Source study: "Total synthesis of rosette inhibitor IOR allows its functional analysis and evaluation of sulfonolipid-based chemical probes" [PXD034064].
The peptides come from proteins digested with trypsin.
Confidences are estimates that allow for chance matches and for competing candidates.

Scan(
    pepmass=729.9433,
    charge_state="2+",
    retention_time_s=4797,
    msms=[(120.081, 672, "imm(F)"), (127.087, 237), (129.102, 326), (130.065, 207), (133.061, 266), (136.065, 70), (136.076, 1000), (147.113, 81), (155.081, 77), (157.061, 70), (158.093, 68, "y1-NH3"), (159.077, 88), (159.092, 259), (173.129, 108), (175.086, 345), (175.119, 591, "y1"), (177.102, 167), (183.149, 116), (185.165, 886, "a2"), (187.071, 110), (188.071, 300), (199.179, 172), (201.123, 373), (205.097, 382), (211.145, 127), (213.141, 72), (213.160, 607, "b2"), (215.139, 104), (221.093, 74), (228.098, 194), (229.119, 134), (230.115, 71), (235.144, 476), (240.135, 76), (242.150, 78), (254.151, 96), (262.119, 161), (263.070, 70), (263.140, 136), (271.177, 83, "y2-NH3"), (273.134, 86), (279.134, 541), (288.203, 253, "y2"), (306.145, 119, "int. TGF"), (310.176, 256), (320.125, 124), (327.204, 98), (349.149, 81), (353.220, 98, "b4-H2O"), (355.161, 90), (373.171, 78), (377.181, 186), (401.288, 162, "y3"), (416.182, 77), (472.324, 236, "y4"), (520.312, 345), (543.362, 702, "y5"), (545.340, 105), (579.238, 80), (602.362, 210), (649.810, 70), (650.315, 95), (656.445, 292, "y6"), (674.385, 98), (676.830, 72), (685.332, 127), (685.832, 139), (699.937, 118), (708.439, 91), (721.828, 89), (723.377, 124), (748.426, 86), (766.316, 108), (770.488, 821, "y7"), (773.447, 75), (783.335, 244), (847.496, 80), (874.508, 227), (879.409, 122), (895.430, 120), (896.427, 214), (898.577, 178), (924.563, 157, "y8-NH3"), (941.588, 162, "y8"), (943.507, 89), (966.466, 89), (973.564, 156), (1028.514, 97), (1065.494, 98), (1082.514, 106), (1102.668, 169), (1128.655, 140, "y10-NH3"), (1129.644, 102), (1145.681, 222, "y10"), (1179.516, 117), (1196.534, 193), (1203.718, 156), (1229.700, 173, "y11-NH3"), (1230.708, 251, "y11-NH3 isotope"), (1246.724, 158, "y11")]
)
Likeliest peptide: VLTGFK(carb)NIAAIIR (confidence 90%)
Mods: carbamylation on K6; Molecular formula: C67H115N19O17; Precursor mass error: +0.1 ppm; Explained intensity: 35%; Cleavages seen: 10 of 12; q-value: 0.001; Order taken from the database: V1-L2, G4-F5